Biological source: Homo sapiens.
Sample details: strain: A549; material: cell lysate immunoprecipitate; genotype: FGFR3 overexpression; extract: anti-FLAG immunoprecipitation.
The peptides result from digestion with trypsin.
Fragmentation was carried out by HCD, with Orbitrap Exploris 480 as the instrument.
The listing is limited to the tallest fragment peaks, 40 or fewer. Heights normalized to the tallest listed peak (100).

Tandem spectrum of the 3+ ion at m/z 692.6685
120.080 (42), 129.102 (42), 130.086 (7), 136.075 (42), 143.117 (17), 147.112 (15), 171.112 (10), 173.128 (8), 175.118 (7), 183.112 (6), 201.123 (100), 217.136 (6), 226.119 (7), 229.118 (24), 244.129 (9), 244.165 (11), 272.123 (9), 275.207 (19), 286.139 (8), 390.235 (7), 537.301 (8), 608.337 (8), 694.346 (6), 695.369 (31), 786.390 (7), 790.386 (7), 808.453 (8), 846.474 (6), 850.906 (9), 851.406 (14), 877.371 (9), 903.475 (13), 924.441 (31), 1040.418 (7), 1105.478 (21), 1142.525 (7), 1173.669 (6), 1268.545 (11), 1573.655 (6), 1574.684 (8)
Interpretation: DLFEERGEEYLSAFDKK [99%]
Elemental formula: C93H138N22O32
Theoretical neutral mass: 2074.9848 Da
Share of listed intensity explained: 74%
Protein: Protein PRRC2B (PRRC2B, Q5JSZ5)
Position in protein: 795-811
Organism: Homo sapiens
Neutral mass: 2074.984 Da
Identified fragments:
120.080 42 F immonium
129.102 42 y1-H2O
130.086 7 y1-NH3
136.075 42 Y immonium
143.117 17 ?
147.112 15 y1
171.112 10 ?
173.128 8 ?
175.118 7 ?
183.112 6 ?
201.123 100 a2
217.136 6 ?
226.119 7 ?
229.118 24 b2
244.129 9 int. DK
244.165 11 ?
272.123 9 ?
275.207 19 y2
286.139 8 ?
390.235 7 y3
537.301 8 y4
608.337 8 y5
694.346 6 ?
695.369 31 y6
786.390 7 y13^2
790.386 7 ?
808.453 8 y7
846.474 6 ?
850.906 9 y14^2
851.406 14 y14^2+i
877.371 9 ?
903.475 13 ?
924.441 31 y15^2
1040.418 7 ?
1105.478 21 b9
1142.525 7 ?
1173.669 6 ?
1268.545 11 b10
1573.655 6 ?
1574.684 8 ?